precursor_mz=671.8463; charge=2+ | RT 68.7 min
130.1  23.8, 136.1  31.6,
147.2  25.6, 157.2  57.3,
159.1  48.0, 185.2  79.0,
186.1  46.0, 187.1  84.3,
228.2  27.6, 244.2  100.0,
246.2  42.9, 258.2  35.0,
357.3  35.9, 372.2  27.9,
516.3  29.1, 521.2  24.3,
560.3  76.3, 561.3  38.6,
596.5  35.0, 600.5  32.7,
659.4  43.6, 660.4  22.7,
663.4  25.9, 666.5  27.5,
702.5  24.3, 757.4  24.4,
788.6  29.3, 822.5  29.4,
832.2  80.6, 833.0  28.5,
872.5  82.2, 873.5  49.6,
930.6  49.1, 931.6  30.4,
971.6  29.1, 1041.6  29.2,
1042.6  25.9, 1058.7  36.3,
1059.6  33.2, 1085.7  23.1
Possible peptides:
1) DAANVDTDAIIPK - 0.99
Modified residues: none; Elemental formula: C57H95N15O22; Calculated monoisotopic mass: 1341.6776 Da; Mass error: +0.3 ppm; Share of listed intensity explained: 36%; Termini: one end was not made by the enzyme; Residues whose order the peaks leave open: D1-A2, T7-I10
Peak labels:
mz,ion
130.1,y1-NH3
147.2,y1
159.1,a2
187.1,b2
244.2,y2
258.2,b3
357.3,y3
372.2,b4
757.4,y7
872.5,y8
873.5,y8 M+1
971.6,y9
1085.7,y10

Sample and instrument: The peptides come from proteins digested with trypsin. Instrument used: Orbitrap Fusion. Fragmentation used: HCD. The fragment scans are low resolution (about ±0.5 m/z).